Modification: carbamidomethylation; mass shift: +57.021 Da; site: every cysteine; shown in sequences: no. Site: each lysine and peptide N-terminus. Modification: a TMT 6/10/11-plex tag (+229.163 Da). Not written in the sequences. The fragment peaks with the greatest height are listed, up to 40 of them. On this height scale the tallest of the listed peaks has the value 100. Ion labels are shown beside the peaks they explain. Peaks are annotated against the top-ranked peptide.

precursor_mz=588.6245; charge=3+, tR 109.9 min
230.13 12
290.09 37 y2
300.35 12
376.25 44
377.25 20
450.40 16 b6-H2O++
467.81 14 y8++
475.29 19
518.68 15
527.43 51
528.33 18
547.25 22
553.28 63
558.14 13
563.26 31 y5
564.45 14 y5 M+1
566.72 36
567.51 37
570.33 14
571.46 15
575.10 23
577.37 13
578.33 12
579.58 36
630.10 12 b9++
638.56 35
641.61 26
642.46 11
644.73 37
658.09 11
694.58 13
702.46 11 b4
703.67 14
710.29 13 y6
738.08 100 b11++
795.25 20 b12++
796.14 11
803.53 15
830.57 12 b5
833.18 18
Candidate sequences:
1. LMDLQSHFGTDDR, probability 0.98
Chemical formula: C72[13C]4H119N20[15N]O25S
Error: +0.3 ppm
Intensity explained: 30%
Backbone bonds with an ion: 7 of 12
Species: Homo sapiens

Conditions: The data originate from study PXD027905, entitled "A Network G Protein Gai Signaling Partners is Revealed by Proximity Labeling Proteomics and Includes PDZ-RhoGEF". The analysed material came from Homo sapiens. Digest: trypsin. How were the spectra acquired? On Orbitrap Fusion, using CID. Fragment masses are of low resolution, good to about 0.5 m/z.